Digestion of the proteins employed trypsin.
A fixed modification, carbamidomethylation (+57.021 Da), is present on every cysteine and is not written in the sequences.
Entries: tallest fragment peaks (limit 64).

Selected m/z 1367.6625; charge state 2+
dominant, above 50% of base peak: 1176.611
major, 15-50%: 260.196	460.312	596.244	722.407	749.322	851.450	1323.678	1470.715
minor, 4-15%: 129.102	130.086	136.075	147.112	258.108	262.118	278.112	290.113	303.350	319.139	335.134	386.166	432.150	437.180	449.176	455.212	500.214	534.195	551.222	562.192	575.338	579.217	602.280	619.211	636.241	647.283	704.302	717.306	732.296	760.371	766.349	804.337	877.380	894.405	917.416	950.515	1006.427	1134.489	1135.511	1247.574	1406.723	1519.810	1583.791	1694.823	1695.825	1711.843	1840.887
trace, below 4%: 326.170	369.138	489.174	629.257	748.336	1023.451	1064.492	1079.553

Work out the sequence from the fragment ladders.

The neutral mass is 2733.310 Da for the 2+ precursor at m/z 1367.6625.

y ladder, starting at 19.018 for water plus a proton, read from the C-terminus:
y1 147.112: +128.094 = K
y2 260.196: +113.084 = L/I
y4 460.312: +200.116 = a gap consistent with L/I + S, or T + V
y5 575.338: +115.026 = D
y6 722.407: +147.069 = F
y7 851.450: +129.043 = E
y8 950.515: +99.065 = V
y9 1079.553: +129.038 = E
y10 1176.611: +97.058 = P
y11 1323.678: +147.067 = F
y12 1470.715: +147.037 = M(+15.99)
y13 1583.791: +113.076 = L/I
y14 1711.843: +128.052 = Q
y15 1840.887: +129.044 = E
Last y ion to MH+: 893.43 = unidentified residues

b series read N-terminus first; origin at a proton (1.007):
b 335.134: +334.127 = unidentified residues
b 449.176: +114.042 = N
b 596.244: +147.068 = F
b 766.349: +170.105 = a gap consistent with A + V, or G + L/I
b 894.405: +128.056 = Q
b 1023.451: +129.046 = E

Reading, N- to C-terminus: [334.127]NF[170.105]QEQLM[+15.9949]FPEVEFD[200.116]LK (unresolved stretches are given as masses). I and L are not distinguished.

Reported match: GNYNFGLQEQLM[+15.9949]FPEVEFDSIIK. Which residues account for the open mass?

334.127 = GNY (calculated 334.128)
170.105 = GL (calculated 170.106)
200.116 = SI (calculated 200.116)
Calculated mass 2733.300 Da; observed 2733.310 Da.

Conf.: very high, 99%
Assignments: 129.102 y1-H2O+, 130.086 y1-NH3+, 136.075 imm Y, 147.112 y1+, 258.108 int. QE, 260.196 y2+, 262.118 int. NF, 278.112 int. NY, 319.139 int. NFG, 326.170 int. PEV, 335.134 b3+, 386.166 int. QEQ, 432.150 b4-NH3+, 449.176 b4+, 455.212 int. PEVE, 460.312 y4+, 575.338 y5+, 579.217 b5-NH3+, 596.244 b5+, 602.280 int. PEVEF, 636.241 b6-NH3+, 717.306 int. PEVEFD, 722.407 y6+, 748.336 b7-H2O+, 749.322 b7-NH3+, 766.349 b7+, 851.450 y7+, 877.380 b8-NH3+, 894.405 b8+, 950.515 y8+, 1006.427 b9-NH3+, 1023.451 b9+, 1079.553 y9+, 1134.489 b10-NH3+, 1176.611 y10+, 1247.574 b11-NH3+, 1323.678 y11+, 1406.723 y12-CH4SO+, 1470.715 y12+, 1583.791 y13+, 1694.823 y14-NH3+, 1695.825 y14-NH3+ M+1, 1711.843 y14+, 1840.887 y15+